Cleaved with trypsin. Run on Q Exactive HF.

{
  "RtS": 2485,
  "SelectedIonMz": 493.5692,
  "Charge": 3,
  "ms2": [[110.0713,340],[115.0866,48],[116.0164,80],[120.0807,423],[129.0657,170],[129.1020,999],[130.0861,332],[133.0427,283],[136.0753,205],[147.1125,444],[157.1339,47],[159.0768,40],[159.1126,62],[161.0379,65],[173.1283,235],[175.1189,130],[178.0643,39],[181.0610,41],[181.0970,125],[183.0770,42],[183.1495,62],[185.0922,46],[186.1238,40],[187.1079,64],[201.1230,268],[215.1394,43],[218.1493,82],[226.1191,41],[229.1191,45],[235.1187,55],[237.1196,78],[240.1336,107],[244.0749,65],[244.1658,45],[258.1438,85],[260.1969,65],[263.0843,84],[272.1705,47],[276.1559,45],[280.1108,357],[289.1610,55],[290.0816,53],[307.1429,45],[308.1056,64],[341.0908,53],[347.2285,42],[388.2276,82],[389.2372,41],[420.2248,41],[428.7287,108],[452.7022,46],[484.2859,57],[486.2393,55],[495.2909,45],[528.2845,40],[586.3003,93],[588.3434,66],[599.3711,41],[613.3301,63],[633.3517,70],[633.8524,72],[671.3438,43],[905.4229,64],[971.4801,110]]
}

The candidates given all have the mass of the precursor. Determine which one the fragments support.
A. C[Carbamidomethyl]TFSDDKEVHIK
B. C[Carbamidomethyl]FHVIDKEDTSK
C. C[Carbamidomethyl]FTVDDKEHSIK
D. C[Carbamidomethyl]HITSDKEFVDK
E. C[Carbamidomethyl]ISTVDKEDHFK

Answer: C

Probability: 99%
Ions assigned:
110.0713	imm(H)
120.0807	imm(F)
129.1020	y1-H2O
130.0861	y1-NH3
133.0427	a1
147.1125	y1
260.1969	y2
280.1108	a2
308.1056	b2
347.2285	y3
428.7287	y7(2+)
484.2859	y4
486.2393	y8(2+)
586.3003	y10(2+)
613.3301	y5
971.4801	y8